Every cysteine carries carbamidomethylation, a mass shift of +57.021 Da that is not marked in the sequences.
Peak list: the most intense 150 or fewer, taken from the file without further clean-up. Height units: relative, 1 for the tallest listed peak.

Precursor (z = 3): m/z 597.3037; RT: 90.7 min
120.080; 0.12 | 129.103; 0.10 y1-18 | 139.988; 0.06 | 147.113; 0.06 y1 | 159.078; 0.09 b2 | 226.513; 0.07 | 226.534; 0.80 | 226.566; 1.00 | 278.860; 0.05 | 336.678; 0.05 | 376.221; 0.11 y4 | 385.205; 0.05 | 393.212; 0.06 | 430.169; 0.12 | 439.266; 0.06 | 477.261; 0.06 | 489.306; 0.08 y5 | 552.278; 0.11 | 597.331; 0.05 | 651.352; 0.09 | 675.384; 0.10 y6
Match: TGSALEAVEEQWLASAK - 0.90
Theoretical neutral mass: 1788.8894 Da; Precursor mass error: -0.1 ppm; Cleavages seen: 5 of 16; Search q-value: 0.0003; Order taken from the database: T1-G2, S3-Q11, A14-A16

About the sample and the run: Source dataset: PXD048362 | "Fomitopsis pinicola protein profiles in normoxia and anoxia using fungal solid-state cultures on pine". Organism of origin: Fomitopsis pinicola. Enzyme: trypsin. The experiment used Orbitrap Exploris 480 as its mass spectrometer.